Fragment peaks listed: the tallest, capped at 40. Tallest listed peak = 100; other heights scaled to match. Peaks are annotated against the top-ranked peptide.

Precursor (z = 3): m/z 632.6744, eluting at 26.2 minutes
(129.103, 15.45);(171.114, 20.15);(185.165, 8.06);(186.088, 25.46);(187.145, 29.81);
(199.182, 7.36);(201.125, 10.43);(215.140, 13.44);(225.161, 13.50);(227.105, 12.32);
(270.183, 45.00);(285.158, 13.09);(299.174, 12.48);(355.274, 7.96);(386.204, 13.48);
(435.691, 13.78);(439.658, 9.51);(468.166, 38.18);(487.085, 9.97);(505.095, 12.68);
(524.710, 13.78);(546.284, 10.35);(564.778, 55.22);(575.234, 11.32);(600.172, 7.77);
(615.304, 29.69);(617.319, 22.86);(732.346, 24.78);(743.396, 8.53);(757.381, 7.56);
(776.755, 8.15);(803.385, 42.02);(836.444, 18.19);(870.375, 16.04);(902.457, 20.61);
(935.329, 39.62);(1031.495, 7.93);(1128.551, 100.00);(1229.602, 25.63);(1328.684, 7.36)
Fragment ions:
y10	1128.551
y10++	564.778
b3	270.183
y7	803.385
y11++	615.304
y11	1229.602
int GQ	186.088
y6	732.346
y5	617.319
y8	902.457
b2	171.114
int GQVT	386.204
int GQV	285.158
int IGQ	299.174
int PE	227.105
int VT	201.125
y4	546.284
y9	1031.495
y14++	757.381
y12	1328.684
Candidate: LGVIGQVTPEVADAYHAR, probability 99%
Modifications: none | Chemical formula: C84H134N24O26 | Precursor error: +5.9 ppm | Matched intensity: 63% | Backbone bonds with an ion: 12 of 17 | From protein: Phenylalanine--tRNA ligase beta subunit (pheT, A0A4V0YR52) | Measured neutral mass: 1895.001 Da

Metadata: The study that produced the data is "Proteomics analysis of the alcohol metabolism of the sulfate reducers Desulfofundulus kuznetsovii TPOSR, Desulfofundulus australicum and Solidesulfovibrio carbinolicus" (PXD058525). Sample details: material: cells; genotype: wild type; treatment: electron donor: ethanol; dose: 20 mM; medium: sulfate basal medium with cobalt and vitamin B12; time: mid-exponential phase. The enzyme used for digestion was trypsin. The fragmentation method was HCD, and the measurements were made on Orbitrap Exploris 480.